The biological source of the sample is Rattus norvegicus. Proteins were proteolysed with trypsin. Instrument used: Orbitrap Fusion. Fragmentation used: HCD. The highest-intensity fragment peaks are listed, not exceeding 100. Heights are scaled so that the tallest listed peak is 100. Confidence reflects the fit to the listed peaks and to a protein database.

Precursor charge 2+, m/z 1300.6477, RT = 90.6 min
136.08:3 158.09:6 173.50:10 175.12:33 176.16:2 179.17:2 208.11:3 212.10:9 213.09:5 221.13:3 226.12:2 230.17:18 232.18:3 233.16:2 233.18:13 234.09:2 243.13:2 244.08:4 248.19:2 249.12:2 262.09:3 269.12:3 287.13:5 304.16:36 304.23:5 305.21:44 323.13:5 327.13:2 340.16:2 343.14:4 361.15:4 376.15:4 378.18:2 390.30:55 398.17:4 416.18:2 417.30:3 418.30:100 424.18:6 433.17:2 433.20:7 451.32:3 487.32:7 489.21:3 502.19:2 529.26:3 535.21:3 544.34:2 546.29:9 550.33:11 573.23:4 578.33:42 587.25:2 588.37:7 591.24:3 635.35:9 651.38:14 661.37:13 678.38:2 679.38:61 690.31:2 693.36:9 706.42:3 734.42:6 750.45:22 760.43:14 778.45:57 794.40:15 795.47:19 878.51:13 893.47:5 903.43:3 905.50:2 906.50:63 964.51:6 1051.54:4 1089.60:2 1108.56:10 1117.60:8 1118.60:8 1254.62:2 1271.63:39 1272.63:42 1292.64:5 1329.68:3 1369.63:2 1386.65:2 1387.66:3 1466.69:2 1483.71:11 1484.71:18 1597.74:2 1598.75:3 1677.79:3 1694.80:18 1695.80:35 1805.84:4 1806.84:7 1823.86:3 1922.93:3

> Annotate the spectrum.
Imm-Y: 136.08
y1-NH3: 158.09
y1: 175.12
PN internal: 212.10
PD internal: 213.09
TF-CO internal: 221.13
QP internal: 226.12
C(cam)T-CO internal: 234.09
LE internal: 243.13
C(cam)T-H2O internal: 244.08
TF internal: 249.12
C(cam)T internal: 262.09
y2-NH3: 287.13
y2: 304.16
tag ion: 305.21
NPD internal: 327.13
QPN internal: 340.16
C(cam)TV-H2O internal: 343.14
C(cam)TV internal: 361.15
PDY internal: 376.15
a1: 390.30
y3-NH3: 416.18
b1: 418.30
PNPD internal: 424.18
PDYG internal: 433.17
y3: 433.20
C(cam)TVQ internal: 489.21
y4-NH3: 529.26
y4: 546.29
a2: 550.33
b2: 578.33
PNPDY internal: 587.25
PDYGSA internal: 591.24
a3: 651.38
b3-H2O: 661.37
b3: 679.38
y5: 693.36
a4: 750.45
b4-H2O: 760.43
b4: 778.45
y6: 794.40
a5: 878.51
y7: 893.47
b5: 906.50
y8: 964.51
y9: 1051.54
a7: 1089.60
y10: 1108.56
b7: 1117.60
b7 M+1: 1118.60
y11: 1271.63
y11 M+1: 1272.63
b9: 1329.68
y12-NH3: 1369.63
y12: 1386.65
y12 M+1: 1387.66
y13-NH3: 1466.69
y13: 1483.71
y13 M+1: 1484.71
y14: 1597.74
y14 M+1: 1598.75
y15-NH3: 1677.79
y15: 1694.80
y15 M+1: 1695.80
y16-NH3: 1805.84
y16-NH3 M+1: 1806.84

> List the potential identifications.
(tmtpro)-IC(cam)TVQPNPDYGSAVTFLEER
Confidence in the match: 0.99
Other candidates: -